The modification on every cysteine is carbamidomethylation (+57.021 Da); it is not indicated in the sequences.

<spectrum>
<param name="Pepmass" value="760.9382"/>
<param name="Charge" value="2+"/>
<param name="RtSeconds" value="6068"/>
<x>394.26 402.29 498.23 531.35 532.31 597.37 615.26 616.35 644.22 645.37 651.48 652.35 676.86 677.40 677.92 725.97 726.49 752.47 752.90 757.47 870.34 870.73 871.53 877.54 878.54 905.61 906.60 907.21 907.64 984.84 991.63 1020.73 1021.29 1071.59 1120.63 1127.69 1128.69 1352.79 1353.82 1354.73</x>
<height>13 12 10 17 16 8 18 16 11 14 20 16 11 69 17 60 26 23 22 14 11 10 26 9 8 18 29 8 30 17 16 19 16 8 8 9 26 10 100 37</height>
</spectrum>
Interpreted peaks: 394.26 is b4+; 402.29 is y3+; 531.35 is y4+; 644.22 is y5+; 651.48 is b7+; 676.86 is y12++; 757.47 is y6+; 870.34 is y7+; 877.54 is b9+; 1127.69 is y10+; 1352.79 is y12+
Call: APPQGSIILLENLR
Probability: 0.90
Modifications: none
Calculated mass: 1519.8722 Da
Precursor mass error: -6.8 ppm
Share of listed intensity explained: 16%
Backbone bonds with an ion: 7 of 13
Species: Prymnesium parvum
Order not fixed by the main ion series: A1-P2, P3-Q4, G5-I7, N12-R14

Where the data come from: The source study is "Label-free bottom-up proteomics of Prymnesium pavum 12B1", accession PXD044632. The sample comes from Prymnesium parvum. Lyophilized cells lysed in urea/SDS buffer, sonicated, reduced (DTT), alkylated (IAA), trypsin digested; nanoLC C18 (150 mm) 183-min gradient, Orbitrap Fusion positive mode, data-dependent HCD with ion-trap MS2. Experimental condition: strain: 12B1; material: lyophilized cell pellet; extract: tryptic peptides (urea/SDS lysate). The digesting enzyme was trypsin. These are CID spectra acquired on Orbitrap Fusion. The fragment scans are low resolution (about ±0.5 m/z).